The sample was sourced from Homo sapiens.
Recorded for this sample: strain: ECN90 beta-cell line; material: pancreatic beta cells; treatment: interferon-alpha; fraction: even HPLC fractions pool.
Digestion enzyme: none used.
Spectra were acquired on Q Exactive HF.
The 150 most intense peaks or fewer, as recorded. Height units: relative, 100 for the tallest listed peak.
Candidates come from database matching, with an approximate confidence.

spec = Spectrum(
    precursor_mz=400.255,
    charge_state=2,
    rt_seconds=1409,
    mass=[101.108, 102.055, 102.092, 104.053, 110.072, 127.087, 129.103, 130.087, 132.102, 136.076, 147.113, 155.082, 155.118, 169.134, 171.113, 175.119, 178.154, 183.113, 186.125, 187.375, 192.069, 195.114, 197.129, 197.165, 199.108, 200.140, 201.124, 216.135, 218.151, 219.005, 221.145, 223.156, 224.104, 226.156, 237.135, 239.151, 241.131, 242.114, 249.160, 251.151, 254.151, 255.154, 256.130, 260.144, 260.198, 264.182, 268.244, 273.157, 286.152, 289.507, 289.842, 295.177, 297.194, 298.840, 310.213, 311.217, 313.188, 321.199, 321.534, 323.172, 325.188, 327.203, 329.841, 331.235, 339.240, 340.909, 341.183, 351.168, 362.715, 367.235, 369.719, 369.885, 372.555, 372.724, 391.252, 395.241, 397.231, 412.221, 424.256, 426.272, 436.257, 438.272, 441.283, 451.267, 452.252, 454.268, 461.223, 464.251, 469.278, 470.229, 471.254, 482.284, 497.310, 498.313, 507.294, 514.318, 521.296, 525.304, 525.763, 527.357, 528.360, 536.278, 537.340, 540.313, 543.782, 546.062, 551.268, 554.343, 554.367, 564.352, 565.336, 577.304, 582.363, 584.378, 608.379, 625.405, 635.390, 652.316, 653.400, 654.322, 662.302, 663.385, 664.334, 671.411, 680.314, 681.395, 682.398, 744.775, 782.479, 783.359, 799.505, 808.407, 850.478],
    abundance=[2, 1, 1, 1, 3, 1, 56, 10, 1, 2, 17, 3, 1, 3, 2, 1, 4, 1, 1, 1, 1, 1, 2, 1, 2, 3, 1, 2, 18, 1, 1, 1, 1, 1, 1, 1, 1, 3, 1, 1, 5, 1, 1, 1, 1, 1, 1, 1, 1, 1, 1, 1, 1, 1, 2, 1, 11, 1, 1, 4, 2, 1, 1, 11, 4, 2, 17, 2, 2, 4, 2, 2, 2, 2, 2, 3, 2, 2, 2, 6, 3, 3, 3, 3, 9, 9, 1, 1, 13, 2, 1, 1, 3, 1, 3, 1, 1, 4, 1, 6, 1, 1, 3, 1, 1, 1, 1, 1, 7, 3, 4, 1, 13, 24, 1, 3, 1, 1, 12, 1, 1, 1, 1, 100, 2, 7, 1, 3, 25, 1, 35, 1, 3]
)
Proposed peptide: KSGPVIAK
Certainty: 99%
Elemental formula: C36H66N10O10 | Monoisotopic mass: 798.4963 Da | Matched intensity: 70% | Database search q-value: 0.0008 | Neutral mass: 798.495 Da | Order not fixed by the main ion series: P4-V5
Fragment annotation: 101.108 is a1, 127.087 is GP-CO internal, 129.103 is y1-H2O, 130.087 is y1-NH3, 147.113 is y1, 155.082 is GP internal, 169.134 is PV-CO internal, 197.129 is PV internal, 199.108 is b2-NH3, 200.140 is y2-H2O, 201.124 is y2-NH3, 216.135 is b2, 218.151 is y2, 224.104 is SGP-H2O internal, 242.114 is SGP internal, 254.151 is GPV internal, 255.154 is GPV internal isotope, 256.130 is b3-NH3, 264.182 is y5++, 273.157 is b3, 310.213 is PVI internal, 311.217 is PVI internal isotope, 327.203 is b7++, 331.235 is y3, 341.183 is SGPV internal, 367.235 is GPVI internal, 391.252 is precursor-H2O++, 441.283 is a5, 451.267 is b5-H2O, 452.252 is b5-NH3, 469.278 is b5, 527.357 is y5, 528.360 is y5 isotope, 554.367 is a6, 564.352 is b6-H2O, 565.336 is b6-NH3, 582.363 is b6, 584.378 is y6, 625.405 is a7, 635.390 is b7-H2O, 653.400 is b7, 671.411 is y7, 799.505 is precursor